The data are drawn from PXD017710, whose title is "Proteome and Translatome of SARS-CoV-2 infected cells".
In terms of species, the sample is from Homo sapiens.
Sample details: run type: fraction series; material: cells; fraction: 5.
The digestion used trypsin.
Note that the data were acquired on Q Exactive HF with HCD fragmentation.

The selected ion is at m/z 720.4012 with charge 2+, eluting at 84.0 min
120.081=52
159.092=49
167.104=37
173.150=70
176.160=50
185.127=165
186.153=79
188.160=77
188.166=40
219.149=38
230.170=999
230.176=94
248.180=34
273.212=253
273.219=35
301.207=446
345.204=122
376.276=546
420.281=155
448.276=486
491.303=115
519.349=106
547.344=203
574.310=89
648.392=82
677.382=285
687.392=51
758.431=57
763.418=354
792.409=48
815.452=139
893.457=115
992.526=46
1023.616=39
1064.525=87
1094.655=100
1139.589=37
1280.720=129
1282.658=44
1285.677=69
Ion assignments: immonium F at 120.081 | immonium W at 159.092 | whole tag at 230.170 | a1 at 273.212 | b1 at 301.207 | y1 at 376.276 | a2 at 420.281 | b2 at 448.276 | y2 at 491.303 | a3 at 519.349 | b3 at 547.344 | b4 at 648.392 | y3 at 677.382 | b5 at 763.418 | y4 at 792.409 | y5 at 893.457 | y6 at 992.526 | b7 at 1064.525 | y7 at 1139.589
Shortlist:
1) (+229.16)-AFVTDWDK(+229.16) | 99%
Formula: C62[13C]8H104N12[15N]2O18; Theoretical neutral mass: 1438.7862 Da; Precursor error: +1.1 ppm; Bond coverage: 7 of 7; Protein: ATPase family AAA domain-containing protein 3A (ATAD3A, Q9NVI7); Position in protein: 239-246; Protein's organism: Homo sapiens; Order taken from the database: none